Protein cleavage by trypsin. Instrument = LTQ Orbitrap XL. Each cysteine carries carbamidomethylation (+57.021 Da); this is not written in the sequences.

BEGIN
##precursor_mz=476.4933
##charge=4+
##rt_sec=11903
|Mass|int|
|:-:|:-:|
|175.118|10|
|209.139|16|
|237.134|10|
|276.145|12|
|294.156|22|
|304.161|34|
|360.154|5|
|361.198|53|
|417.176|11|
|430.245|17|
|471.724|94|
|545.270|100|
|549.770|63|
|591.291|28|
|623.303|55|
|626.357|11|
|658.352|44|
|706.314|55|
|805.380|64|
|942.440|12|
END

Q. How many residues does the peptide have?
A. It contains 16 residues.

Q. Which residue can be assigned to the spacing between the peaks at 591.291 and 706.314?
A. Difference 115.023, in line with aspartate (D) (residue mass 115.027).

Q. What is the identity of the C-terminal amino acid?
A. Arginine (R)

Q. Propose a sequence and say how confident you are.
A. KGPFDLFGVHVDTEWR (secure, 99%)

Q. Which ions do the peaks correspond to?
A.
175.118  y1
209.139  int. VH-CO
237.134  int. VH
294.156  int. GVH
360.154  int. PFD
361.198  y2
417.176  int. TEW
430.245  b4
471.724  y7++
545.270  b5
549.770  y9++
591.291  y4
623.303  y10++
658.352  b6
706.314  y5
805.380  y6
942.440  y7

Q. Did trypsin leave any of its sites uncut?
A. 1 found, after K1.